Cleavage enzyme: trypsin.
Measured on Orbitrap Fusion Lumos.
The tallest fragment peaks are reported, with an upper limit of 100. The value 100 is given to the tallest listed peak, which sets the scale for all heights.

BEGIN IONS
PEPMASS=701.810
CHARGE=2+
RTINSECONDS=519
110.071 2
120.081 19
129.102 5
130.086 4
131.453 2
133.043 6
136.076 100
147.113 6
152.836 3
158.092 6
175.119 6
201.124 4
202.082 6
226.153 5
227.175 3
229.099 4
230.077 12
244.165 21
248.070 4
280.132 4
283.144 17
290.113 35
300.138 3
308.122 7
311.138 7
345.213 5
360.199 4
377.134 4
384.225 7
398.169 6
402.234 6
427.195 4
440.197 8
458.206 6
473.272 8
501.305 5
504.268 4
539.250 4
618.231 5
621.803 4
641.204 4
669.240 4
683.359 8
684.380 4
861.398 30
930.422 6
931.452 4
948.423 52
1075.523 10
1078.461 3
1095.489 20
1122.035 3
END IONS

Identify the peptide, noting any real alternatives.
GSYFSC(cam)PMAGTPK
Match confidence: near certain, 99%

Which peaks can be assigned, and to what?
* 120.081 = Imm-F
* 129.102 = y1-H2O
* 130.086 = y1-NH3
* 133.043 = Imm-C(cam)
* 136.076 = Imm-Y
* 147.113 = y1
* 226.153 = y2-H2O
* 229.099 = internal PM
* 244.165 = y2
* 248.070 = internal SC(cam)
* 280.132 = a3
* 283.144 = internal YF-CO
* 290.113 = b3-H2O
* 300.138 = internal PMA
* 308.122 = b3
* 311.138 = internal YF
* 345.213 = y3
* 384.225 = y4-H2O
* 398.169 = internal SYF
* 402.234 = y4
* 458.206 = internal PMAGT
* 473.272 = y5
* 539.250 = y10-H2O^2
* 683.359 = y7-H2O
* 861.398 = y8
* 930.422 = y9-H2O
* 948.423 = y9
* 1078.461 = y10-NH3
* 1095.489 = y10

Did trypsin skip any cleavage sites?
No missed sites.